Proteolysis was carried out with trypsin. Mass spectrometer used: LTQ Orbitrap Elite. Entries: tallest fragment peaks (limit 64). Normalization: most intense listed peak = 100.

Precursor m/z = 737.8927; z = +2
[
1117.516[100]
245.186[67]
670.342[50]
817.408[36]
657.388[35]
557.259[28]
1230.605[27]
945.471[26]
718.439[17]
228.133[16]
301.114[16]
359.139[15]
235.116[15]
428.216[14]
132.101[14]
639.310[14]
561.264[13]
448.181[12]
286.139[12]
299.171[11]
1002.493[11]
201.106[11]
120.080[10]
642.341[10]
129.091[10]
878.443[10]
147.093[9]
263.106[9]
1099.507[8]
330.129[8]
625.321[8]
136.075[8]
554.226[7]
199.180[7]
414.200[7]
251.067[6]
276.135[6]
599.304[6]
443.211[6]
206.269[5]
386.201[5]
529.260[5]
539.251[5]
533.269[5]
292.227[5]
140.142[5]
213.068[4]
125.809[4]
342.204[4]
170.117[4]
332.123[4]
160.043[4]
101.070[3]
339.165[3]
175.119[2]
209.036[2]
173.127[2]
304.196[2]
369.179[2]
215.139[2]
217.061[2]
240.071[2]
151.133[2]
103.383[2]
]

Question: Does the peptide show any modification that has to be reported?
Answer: None to report.

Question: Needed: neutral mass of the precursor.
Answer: That works out to 1473.771 Da: (m/z − 1.00728) × 2.

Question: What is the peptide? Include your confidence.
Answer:
1. AGVAEELFQGDILL | firm, 99%

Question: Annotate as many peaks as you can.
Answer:
101.070,a2
120.080,Imm-F
132.101,y1
228.133,b3
245.186,y2
276.135,internal FQ
286.139,internal GDI
299.171,b4
301.114,internal QGD
330.129,internal AEE
342.204,internal DIL
414.200,internal QGDI
428.216,b5
443.211,internal AEEL
448.181,internal FQGD
529.260,a6
539.251,b6-H2O
557.259,b6
670.342,b7
817.408,b8
945.471,b9
1002.493,b10
1099.507,b11-H2O
1117.516,b11
1230.605,b12